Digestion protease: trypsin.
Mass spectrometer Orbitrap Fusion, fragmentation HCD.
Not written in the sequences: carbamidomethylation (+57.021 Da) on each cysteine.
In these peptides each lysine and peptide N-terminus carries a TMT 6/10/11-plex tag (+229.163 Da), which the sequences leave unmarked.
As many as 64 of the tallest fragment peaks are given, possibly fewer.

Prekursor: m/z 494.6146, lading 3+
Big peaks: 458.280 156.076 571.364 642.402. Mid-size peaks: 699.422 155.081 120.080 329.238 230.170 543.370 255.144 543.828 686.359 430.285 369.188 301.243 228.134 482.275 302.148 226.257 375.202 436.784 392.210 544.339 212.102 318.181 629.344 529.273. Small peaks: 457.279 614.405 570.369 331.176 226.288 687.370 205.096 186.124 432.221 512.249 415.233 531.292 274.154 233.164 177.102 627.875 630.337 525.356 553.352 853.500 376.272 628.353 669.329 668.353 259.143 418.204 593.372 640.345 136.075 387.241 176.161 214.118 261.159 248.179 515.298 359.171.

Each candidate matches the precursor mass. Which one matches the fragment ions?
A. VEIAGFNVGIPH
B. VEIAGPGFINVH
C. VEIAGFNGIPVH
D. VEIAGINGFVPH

B.

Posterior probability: 99%
Identified fragments:
120.080 Imm-F
155.081 internal-GP
156.076 y1
177.102 internal-GF-CO
186.124 internal-NV-CO
205.096 internal-GF
212.102 internal-GPG
214.118 internal-NV
228.134 internal-IN
230.170 intact tag
233.164 internal-FI-CO
255.144 y2
261.159 internal-FI
301.243 a1
302.148 internal-PGF
318.181 internal-GFI
329.238 b1
359.171 internal-GPGF
369.188 y3
375.202 internal-FIN
392.210 y7 2+
415.233 internal-PGFI
430.285 a2
432.221 internal-GFIN
458.280 b2
482.275 y4
529.273 internal-PGFIN
543.370 a3
553.352 b3-H2O
571.364 b3
614.405 a4
629.344 y5
642.402 b4
669.329 y6-NH3
686.359 y6
699.422 b5
853.500 b7